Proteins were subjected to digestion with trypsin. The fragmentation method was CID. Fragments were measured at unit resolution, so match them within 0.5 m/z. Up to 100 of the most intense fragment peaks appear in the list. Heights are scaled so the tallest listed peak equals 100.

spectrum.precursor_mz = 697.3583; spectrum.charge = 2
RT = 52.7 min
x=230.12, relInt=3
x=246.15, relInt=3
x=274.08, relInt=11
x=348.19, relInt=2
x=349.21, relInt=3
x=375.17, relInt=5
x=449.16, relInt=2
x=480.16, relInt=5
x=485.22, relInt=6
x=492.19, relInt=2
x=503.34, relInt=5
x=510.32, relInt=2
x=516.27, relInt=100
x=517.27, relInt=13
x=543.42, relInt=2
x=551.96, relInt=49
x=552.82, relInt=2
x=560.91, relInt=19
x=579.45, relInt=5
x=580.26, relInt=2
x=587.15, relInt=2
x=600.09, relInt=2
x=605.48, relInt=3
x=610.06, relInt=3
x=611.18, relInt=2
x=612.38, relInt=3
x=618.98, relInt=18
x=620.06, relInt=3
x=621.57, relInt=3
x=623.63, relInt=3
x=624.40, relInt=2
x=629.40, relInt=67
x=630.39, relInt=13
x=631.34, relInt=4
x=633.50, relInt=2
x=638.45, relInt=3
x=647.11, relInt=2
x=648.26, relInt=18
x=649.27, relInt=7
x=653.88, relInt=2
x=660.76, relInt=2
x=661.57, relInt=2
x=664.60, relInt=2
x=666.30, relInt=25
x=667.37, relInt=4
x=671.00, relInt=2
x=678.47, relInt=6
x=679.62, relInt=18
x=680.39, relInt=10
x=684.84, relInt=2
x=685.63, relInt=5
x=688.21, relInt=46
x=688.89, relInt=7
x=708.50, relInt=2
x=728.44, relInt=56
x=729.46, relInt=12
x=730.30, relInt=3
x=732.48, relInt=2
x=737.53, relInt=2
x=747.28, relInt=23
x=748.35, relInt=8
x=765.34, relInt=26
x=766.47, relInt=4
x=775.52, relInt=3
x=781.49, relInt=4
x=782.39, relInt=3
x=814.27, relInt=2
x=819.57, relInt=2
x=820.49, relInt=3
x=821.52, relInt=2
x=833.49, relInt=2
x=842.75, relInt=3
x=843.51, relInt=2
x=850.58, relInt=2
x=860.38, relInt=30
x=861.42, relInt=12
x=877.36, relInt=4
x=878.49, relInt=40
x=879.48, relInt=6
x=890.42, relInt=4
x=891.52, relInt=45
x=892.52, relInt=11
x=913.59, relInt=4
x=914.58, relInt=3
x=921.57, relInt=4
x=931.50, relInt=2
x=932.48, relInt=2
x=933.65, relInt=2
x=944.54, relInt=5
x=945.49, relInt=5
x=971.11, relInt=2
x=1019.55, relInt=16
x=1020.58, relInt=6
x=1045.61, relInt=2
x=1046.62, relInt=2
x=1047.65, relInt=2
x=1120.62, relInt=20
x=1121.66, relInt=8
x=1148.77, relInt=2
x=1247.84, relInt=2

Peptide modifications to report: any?
No.

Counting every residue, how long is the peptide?
Residues: 13.

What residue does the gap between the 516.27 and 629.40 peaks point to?
That is a gap of 113.13, so it matches leucine or isoleucine (L/I) (residue mass 113.08).

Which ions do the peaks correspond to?
348.19 (y4) | 516.27 (y6) | 629.40 (y7) | 728.44 (y8) | 891.52 (y9) | 1019.55 (y10) | 1120.62 (y11) | 560.91 (y11(2+)) | 653.88 (y12(2+)) | 274.08 (b2) | 375.17 (b3) | 503.34 (b4) | 666.30 (b5) | 765.34 (b6) | 878.49 (b7) | 1046.62 (b9) | 612.38 (y7-NH3) | 551.96 (y11-H2O(2+)) | 485.22 (b4-H2O) | 648.26 (b5-H2O) | 747.28 (b6-H2O) | 860.38 (b7-H2O) | 246.15 (a2) | 688.21 (prec-H2O(2+)) | 517.27 (y6 iso1) | 630.39 (y7 iso1) | 667.37 (b5 iso1) | 729.46 (y8 iso1) | 766.47 (b6 iso1) | 879.48 (b7 iso1) | 892.52 (y9 iso1) | 1020.58 (y10 iso1) | 1121.66 (y11 iso1)

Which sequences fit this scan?
SWTQYVIPAGGSK
How sure: 0.99

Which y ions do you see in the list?
y4, y6, y7, y8, y9, y10, y11 and y12.

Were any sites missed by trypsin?
No.

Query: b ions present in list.
b2, b3, b4, b5, b6, b7 and b9.